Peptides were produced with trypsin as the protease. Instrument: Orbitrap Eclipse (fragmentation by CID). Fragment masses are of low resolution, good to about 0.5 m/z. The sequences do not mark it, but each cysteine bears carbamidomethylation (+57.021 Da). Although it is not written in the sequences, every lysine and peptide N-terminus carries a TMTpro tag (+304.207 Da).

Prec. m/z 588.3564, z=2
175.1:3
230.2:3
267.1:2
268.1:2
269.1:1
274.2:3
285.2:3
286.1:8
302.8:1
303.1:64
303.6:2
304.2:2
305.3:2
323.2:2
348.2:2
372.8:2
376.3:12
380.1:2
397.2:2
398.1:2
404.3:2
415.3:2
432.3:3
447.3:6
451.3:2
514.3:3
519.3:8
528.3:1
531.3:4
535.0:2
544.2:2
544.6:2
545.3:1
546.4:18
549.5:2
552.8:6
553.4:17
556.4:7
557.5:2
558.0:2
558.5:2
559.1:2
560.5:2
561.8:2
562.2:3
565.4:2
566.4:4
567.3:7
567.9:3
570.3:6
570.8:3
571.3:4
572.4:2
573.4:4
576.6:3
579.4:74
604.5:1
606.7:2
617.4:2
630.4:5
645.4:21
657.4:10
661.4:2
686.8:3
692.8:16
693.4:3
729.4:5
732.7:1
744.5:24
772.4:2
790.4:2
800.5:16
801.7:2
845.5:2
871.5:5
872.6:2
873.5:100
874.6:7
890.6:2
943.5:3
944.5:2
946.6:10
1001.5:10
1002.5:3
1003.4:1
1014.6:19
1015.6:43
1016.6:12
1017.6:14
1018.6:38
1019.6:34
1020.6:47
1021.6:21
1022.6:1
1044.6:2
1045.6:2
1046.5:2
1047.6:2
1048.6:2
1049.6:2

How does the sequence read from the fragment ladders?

With a charge of 2+, the precursor at m/z 588.3564 amounts to 1174.698 Da as a neutral molecule.

y series read C-terminus first; origin at water plus a proton (19.018):
y1 175.1: +156.1 = R
y2 303.1: +128.0 = Q
y3 432.3: +129.2 = E
y4 531.3: +99.0 = V
y5 630.4: +99.1 = V
y6 729.4: +99.0 = V
y7 800.5: +71.1 = A
Whole peptide (MH+) minus the last y ion: 375.2 = A with the terminal +304.21

For the b series, read from the N-terminus and start from a proton (1.007):
b1 376.3: +375.3 = A with the terminal +304.21
b2 447.3: +71.0 = A
b3 546.4: +99.1 = V
b4 645.4: +99.0 = V
b5 744.5: +99.1 = V
b6 873.5: +129.0 = E
b7 1001.5: +128.0 = Q
What remains between the final b ion and the whole peptide (MH+, less water)? 156.2 = R

Result: AAVVVEQR, 1174.699 Da (calculated).

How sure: 99%
Assigned peaks:
175.1 y1
285.2 y2-18
286.1 y2-17
303.1 y2
348.2 a1
376.3 b1
432.3 y3
447.3 b2
514.3 y4-17
531.3 y4
546.4 b3
579.4 precursor-18(2+)
630.4 y5
645.4 b4
729.4 y6
744.5 b5
800.5 y7
873.5 b6
874.6 b6 13C
1001.5 b7
1002.5 b7 13C